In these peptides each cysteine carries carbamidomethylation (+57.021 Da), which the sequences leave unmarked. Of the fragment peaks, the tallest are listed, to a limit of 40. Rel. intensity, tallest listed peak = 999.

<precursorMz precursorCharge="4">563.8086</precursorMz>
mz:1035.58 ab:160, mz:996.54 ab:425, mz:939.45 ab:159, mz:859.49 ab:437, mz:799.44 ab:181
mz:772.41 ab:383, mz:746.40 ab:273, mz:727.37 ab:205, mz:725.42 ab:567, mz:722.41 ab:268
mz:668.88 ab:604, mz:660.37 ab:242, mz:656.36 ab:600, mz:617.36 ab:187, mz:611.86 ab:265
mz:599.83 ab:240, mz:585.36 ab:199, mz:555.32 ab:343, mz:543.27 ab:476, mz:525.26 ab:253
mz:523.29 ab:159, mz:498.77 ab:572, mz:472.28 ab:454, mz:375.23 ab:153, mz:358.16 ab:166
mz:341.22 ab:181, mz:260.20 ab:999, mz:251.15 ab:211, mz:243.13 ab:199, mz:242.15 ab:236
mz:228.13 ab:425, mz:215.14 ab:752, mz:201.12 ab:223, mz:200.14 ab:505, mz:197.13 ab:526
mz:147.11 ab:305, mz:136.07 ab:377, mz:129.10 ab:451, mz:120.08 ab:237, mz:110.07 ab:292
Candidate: GKDIELPSTIYEALHLPDIK
Match probability: 90%
Close rivals: -
Formula: C103H166N24O32
Precursor error: -2.1 ppm
Species: Homo sapiens
Order not shown by the fragments: G1-E5, P7-I10, E12-L14, P17-D18
Peak annotations: y1 147.11 | y2 260.20 | y4 472.28 | y5 585.36 | y6 722.41 | y9 1035.58 | y10^2 599.83 | b5 543.27 | b6 656.36 | y1-H2O 129.10 | b5-H2O 525.26 | int DIE 358.16 | imm(H) 110.07 | imm(Y) 136.07

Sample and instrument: The specimen is from Homo sapiens. Experimental condition: extract: whole proteome; method: triplex SILAC (light/medium/heavy), basic reversed-phase fractionation, Q Exactive; silac mix: light lenalidomide 1 uM, medium lenalidomide 10 uM, heavy DMSO; fraction: 19. The proteins had been digested by trypsin. Ions fragmented via HCD.